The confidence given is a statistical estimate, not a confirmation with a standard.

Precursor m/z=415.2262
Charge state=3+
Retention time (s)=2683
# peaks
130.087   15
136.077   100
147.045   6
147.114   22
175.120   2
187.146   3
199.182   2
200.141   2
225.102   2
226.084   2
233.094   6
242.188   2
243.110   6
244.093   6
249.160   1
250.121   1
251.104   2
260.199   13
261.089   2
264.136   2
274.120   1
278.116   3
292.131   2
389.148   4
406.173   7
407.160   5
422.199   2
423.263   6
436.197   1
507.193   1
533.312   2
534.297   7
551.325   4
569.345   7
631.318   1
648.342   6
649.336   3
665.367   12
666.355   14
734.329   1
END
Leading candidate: (pyro)-QGLSHNNHLLK
Estimated probability: 0.90
Lower-ranked matches: n/a
Mods: cyclisation to pyroglutamate on the N-terminus
Calculated mass: 1242.6469 Da
Species: Bombyx mori
Identified fragments:
130.087  y1-NH3
147.114  y1
187.146  y3++
242.188  y2-H2O
260.199  y2
264.136  b3-H2O
436.197  b8++
734.329  b7

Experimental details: Taxon: Bombyx mori. Sample details: material: whole animal; time: egg, freshly laid (white); stage: egg. The proteins were cleaved with trypsin. Instrument: Orbitrap Exploris 480, HCD.